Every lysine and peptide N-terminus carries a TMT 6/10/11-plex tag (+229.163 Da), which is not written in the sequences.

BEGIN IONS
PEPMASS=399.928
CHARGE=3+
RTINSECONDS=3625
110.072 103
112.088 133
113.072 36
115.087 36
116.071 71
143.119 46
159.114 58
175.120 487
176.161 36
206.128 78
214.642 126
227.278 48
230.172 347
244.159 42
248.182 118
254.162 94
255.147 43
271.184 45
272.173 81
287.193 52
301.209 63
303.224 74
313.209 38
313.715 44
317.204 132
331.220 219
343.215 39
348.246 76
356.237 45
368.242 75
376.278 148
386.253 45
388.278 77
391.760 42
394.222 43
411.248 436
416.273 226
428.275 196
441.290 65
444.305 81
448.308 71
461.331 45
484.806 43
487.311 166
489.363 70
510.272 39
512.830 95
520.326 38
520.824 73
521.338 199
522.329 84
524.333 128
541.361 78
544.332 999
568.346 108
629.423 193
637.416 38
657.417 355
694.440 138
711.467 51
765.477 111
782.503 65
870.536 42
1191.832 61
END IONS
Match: SVAGLLPRR, 99%
Elemental formula: C50[13C]4H97N16[15N]O13 | Monoisotopic mass: 1196.7556 Da | Bonds covered: 8 of 8 | Species: Homo sapiens
Fragment matches:
b4: 544.332
y1: 175.120
y3-NH3: 411.248
b5: 657.417
cleaved tag: 230.172
b2: 416.273
y2: 331.220
y3: 428.275
a5: 629.423
b3: 487.311
y6-NH3: 694.440
imm R-NH3: 112.088
b1: 317.204
y4-NH3: 524.333
y3 2+: 214.642
y7-NH3: 765.477
int. PR: 254.162
y4: 541.361
y3-NH3 2+: 206.128
a2: 388.278
y7: 782.503
y8 2+: 441.290
y6: 711.467
y4 2+: 271.184
y6 2+: 356.237
y7 2+: 391.760
y5-NH3: 637.416
y2-H2O: 313.209

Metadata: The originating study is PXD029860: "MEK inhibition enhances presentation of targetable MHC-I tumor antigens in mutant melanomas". This sample is of Homo sapiens origin. Recorded for this sample: strain: SK-MEL-28; material: melanoma cells. Protease used: trypsin. Recorded with HCD fragmentation (instrument: Orbitrap Exploris 480).